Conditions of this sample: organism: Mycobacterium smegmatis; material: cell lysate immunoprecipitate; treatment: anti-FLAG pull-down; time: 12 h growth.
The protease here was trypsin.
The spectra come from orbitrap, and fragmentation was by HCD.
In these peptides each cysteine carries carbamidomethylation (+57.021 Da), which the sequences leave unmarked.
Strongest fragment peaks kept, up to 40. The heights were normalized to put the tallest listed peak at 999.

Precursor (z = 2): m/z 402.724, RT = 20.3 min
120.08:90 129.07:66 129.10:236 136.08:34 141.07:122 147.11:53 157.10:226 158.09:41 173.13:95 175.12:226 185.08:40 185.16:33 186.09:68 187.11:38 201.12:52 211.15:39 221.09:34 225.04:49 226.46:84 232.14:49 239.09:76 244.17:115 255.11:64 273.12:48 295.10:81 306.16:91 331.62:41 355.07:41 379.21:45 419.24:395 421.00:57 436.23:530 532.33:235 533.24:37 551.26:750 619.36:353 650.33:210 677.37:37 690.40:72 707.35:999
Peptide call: GGASILMR
ID confidence: 99%
Explained intensity: 27%; Observed mass: 803.433 Da; Order not shown by the fragments: none
Peak annotations: y1 (175.12); y2 (306.16); y3 (419.24); y4 (532.33); y5 (619.36); y6 (690.40); b3 (186.09); b4 (273.12); b4-H2O (255.11); a3 (158.09)